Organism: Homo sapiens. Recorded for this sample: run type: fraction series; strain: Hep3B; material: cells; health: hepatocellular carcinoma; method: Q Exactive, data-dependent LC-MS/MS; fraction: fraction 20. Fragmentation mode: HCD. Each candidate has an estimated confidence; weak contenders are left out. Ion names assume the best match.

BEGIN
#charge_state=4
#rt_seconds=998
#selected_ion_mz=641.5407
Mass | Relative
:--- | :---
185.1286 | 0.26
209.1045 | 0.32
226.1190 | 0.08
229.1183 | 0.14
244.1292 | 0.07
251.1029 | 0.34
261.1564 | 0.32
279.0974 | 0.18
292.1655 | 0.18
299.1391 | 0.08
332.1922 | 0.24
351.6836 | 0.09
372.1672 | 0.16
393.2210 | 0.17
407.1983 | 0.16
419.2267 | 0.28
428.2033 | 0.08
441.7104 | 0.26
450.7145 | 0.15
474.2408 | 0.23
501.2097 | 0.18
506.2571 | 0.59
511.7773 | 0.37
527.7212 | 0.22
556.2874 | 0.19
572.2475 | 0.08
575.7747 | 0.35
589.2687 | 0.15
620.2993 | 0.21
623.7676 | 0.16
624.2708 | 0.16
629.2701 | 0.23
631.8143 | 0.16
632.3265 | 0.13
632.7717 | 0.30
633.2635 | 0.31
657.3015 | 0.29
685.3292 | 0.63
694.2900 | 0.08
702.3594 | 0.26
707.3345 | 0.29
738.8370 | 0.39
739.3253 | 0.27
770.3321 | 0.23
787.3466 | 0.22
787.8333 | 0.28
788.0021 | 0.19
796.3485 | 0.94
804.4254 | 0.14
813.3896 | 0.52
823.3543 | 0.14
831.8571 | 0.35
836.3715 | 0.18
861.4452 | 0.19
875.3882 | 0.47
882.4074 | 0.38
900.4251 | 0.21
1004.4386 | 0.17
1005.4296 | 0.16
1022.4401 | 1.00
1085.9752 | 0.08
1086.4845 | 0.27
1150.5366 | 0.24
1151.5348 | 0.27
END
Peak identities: 261.1564 y2 +NK | 332.1922 y3 +A | 419.2267 y4 +S | 506.2571 y5 +S | 620.2993 y6 +N | 707.3345 y7 +S | 836.3715 y8 +E | 1022.4401 y10 +GE | 1150.5366 y11 +K | 575.7747 y11++ | 657.3015 y12++ +Y | 738.8370 y13++ +Y | 796.3485 y14++ +D | 831.8571 y15++ +A | 875.3882 y16++ +S | 185.1286 b2 +AI | 393.2210 b4 +AH | 556.2874 b5 +Y | 685.3292 b6 +E | 813.3896 b7 +Q | 407.1983 b7++ | 900.4251 b8 +S | 450.7145 b8++ | 1086.4845 b10 +AD | 244.1292 y2-NH3 | 1004.4386 y10-H2O | 787.3466 y14-H2O++ | 787.8333 y14-NH3++ | 823.3543 y15-NH3++ | 882.4074 b8-H2O | 441.7104 b8-H2O++ | 209.1045 internal AH | 251.1029 internal DY-CO | 279.0974 internal DY | 292.1655 internal YK | 372.1672 internal AHY | 501.2097 internal AHYE | 1151.5348 y11 13C
Likeliest peptide: AIAHYEQSADYYKGEESNSSANK via the M+1 peak (confidence 0.90)
Modifications: none; Backbone bonds with an ion: 18 of 22; Precursor neutral mass: 2562.134 Da (M+1 peak)